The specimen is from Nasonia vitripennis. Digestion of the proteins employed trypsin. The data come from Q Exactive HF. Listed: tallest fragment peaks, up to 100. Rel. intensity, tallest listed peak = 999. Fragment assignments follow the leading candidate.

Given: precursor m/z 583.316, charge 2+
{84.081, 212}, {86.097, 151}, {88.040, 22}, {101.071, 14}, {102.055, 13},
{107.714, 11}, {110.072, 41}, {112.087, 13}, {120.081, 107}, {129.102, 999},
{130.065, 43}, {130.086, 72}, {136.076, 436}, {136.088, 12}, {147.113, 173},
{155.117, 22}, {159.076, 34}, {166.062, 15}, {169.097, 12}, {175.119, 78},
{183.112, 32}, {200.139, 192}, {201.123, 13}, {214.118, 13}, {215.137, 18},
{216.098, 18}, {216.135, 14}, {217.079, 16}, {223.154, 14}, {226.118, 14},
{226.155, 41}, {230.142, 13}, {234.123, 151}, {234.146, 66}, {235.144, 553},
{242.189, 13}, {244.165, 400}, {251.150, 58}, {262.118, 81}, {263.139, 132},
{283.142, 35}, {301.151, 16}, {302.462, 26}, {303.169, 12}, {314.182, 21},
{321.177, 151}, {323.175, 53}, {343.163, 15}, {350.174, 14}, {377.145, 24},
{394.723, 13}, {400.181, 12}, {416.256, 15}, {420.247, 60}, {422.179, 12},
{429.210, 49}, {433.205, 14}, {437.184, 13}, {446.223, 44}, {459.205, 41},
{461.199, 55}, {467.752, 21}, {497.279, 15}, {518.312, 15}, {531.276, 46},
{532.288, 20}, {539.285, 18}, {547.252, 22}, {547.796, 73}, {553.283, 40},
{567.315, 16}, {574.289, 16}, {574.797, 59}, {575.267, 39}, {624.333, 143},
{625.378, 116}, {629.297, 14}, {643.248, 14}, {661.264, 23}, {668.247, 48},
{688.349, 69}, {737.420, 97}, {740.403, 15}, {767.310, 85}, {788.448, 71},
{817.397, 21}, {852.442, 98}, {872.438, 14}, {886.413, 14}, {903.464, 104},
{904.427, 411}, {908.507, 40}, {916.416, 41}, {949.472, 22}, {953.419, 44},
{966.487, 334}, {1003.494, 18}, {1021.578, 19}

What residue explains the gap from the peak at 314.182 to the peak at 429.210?
The gap is 115.028, which matches aspartate (D), residue mass 115.027.

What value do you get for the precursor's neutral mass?
Taking the proton mass 1.00728 off the m/z and then multiplying by 2 gives 1164.617 Da.

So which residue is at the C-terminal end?
Lysine (K).

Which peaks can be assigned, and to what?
{"y1": 147.113, "y2": 234.146, "y3": 321.177, "y4": 420.247, "y5": 567.315, "y6": 624.333, "y7": 737.420, "y8": 852.442, "y9": 966.487, "y10++": 547.796, "b2": 200.139, "b3": 314.182, "b4": 429.210, "y1-H2O": 129.102, "y1-NH3": 130.086, "y2-H2O": 216.135, "y3-H2O": 303.169, "y9-NH3": 949.472, "y10-NH3++": 539.285, "b2-NH3": 183.112, "b5-NH3++": 263.139, "precursor-NH3++": 574.797, "internal-NDL": 343.163, "internal-NDLG": 400.181, "internal-DLGF": 433.205, "imm(K-NH3)": 84.081, "imm(L/I)": 86.097, "imm(D)": 88.040, "imm(F)": 120.081}

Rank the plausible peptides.
AKNDLGFVSSK
Estimated probability: 99%
Apparently also in the isolation window: YVSEIESDPK, 2+, precursor 583.78. Ions: y2 244.165, b3 350.174, y4 446.223, y5 575.267, y6 688.349, y7 817.397, y8 904.427, y9 1003.494